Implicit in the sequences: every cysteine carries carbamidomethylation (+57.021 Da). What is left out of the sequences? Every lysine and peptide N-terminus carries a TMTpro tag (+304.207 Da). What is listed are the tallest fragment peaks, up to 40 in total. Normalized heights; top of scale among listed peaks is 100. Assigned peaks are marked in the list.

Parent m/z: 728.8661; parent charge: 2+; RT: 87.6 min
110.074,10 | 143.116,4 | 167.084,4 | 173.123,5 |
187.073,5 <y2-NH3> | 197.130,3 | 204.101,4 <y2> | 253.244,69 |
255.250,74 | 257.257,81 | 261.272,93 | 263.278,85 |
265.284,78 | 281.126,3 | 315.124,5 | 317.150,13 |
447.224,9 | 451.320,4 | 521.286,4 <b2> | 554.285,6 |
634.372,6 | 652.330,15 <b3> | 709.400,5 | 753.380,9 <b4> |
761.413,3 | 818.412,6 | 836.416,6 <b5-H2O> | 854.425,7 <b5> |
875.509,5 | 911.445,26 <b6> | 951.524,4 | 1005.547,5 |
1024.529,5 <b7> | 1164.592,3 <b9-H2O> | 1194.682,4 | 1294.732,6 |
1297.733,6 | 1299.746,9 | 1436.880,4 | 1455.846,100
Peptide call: DTMTTGLTGAAN, 0.90
Chemical formula: C53[13C]7H102N14[15N]2O23S; Theoretical neutral mass: 1455.7200 Da; Intensity explained: 11%; Bond coverage: 7 of 11; Protein: Perilipin-4 (Plin4, A0A3L7HKZ8); Protein's organism: Cricetulus griseus; Specificity: one end was not made by the enzyme; Order taken from the database: D1-T2, T8-A10, A11-N12

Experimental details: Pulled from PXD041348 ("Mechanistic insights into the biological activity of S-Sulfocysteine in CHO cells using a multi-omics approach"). The biological source of the sample is Cricetulus griseus. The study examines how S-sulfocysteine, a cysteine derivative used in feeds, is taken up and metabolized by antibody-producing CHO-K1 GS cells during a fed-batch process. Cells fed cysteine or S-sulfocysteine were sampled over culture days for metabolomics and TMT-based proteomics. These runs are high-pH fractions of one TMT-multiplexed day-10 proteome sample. Sample conditions: run type: fraction series; strain: CHO-K1 GS; material: cells; extract: tryptic peptides, high pH reversed-phase fraction; fraction: fraction 2. Digested with trypsin. Tandem mass spectra were obtained on timsTOF Pro.